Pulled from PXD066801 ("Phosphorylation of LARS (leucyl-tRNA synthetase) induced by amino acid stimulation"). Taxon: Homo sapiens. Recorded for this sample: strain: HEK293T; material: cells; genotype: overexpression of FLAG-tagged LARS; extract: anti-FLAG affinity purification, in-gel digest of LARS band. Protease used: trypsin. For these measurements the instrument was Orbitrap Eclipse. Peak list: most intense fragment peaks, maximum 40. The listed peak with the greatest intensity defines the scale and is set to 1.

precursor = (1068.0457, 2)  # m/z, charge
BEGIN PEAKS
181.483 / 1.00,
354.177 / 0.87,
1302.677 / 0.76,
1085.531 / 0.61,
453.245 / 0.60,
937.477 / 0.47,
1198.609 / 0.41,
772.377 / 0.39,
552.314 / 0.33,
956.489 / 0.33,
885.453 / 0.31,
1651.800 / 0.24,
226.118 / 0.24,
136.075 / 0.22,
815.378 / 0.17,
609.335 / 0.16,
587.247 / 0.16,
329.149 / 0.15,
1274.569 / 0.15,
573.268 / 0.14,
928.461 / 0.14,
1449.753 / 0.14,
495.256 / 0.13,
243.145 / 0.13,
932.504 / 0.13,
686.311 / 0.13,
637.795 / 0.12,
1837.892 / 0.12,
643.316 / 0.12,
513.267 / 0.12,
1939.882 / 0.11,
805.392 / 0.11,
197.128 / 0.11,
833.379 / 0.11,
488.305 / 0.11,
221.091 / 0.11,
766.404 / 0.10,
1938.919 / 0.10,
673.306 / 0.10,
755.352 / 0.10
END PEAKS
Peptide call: EALAQC[+57.0215]VLAEIPQQVVGYF (90%)
Modifications: carbamidomethylation on C6
Formula: C97H151N23O29S
Cleavages seen: 8 of 18
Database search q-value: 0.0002
Taxon: Homo sapiens
Peptide ends: one end was not made by the enzyme
Peak labels:
BEGIN PEAKS
181.483 / 1.00 n/a,
354.177 / 0.87 internal PQQ,
1302.677 / 0.76 n/a,
1085.531 / 0.61 b10,
453.245 / 0.60 internal PQQV,
937.477 / 0.47 y8,
1198.609 / 0.41 b11,
772.377 / 0.39 b7,
552.314 / 0.33 internal PQQVV,
956.489 / 0.33 b9,
885.453 / 0.31 b8,
1651.800 / 0.24 n/a,
226.118 / 0.24 n/a,
136.075 / 0.22 immonium Y,
815.378 / 0.17 n/a,
609.335 / 0.16 internal PQQVVG,
587.247 / 0.16 n/a,
329.149 / 0.15 y2,
1274.569 / 0.15 n/a,
573.268 / 0.14 n/a,
928.461 / 0.14 n/a,
1449.753 / 0.14 n/a,
495.256 / 0.13 b5-H2O,
243.145 / 0.13 n/a,
932.504 / 0.13 n/a,
686.311 / 0.13 n/a,
637.795 / 0.12 n/a,
1837.892 / 0.12 n/a,
643.316 / 0.12 n/a,
513.267 / 0.12 b5,
1939.882 / 0.11 n/a,
805.392 / 0.11 n/a,
197.128 / 0.11 n/a,
833.379 / 0.11 n/a,
488.305 / 0.11 n/a,
221.091 / 0.11 n/a,
766.404 / 0.10 n/a,
1938.919 / 0.10 n/a,
673.306 / 0.10 b6,
755.352 / 0.10 n/a
END PEAKS